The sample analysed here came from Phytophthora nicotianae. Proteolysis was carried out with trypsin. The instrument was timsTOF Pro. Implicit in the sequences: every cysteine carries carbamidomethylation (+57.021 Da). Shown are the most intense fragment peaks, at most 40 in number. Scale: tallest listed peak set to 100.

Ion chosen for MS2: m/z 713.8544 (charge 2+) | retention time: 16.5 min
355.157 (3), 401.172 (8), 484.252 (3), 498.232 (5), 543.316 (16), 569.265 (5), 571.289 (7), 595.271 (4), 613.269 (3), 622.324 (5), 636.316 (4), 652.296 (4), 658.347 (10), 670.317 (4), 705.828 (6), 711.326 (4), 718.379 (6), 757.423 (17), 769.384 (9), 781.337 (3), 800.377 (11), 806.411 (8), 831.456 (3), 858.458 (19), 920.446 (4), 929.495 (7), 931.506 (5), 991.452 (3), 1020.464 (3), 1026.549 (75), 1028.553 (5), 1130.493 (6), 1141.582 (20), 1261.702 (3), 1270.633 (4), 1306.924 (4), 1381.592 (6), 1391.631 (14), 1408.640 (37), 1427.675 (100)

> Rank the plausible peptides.
1) GVEDPATVDPTTPK (0.99)

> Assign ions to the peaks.
543.316 y5; 658.347 y6; 757.423 y7; 858.458 y8; 929.495 y9; 1026.549 y10; 1141.582 y11; 571.289 y11^2; 1270.633 y12; 401.172 b4; 498.232 b5; 569.265 b6; 670.317 b7; 769.384 b8; 652.296 b7-H2O

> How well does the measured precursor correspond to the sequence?
Theoretical m/z 713.8566; mass error -3.1 ppm.